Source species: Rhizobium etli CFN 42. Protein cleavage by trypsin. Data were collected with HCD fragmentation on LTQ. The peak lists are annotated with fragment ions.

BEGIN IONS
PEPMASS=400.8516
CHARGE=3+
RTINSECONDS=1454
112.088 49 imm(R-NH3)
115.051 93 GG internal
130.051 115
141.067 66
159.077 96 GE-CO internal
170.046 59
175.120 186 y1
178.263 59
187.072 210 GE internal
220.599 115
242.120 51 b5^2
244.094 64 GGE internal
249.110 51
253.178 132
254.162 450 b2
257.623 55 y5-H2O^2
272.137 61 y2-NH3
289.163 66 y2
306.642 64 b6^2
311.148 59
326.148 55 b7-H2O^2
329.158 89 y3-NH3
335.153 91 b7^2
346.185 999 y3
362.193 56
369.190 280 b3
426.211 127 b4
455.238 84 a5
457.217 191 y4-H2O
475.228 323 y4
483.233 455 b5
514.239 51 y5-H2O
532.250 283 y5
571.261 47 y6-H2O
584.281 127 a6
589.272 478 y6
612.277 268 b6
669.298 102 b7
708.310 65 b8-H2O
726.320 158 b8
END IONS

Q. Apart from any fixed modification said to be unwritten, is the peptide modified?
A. Yes, list deamidation on N3.

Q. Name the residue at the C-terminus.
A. Arginine, i.e. R.

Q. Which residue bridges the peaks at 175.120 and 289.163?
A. It works out to 114.043, which fits asparagine (N) (residue mass 114.043).

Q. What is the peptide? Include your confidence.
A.
  RPN(deam)GGEGGEGNR	98%

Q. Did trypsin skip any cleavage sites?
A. None present.

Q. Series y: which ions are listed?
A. y1, y2, y3, y4, y5 and y6.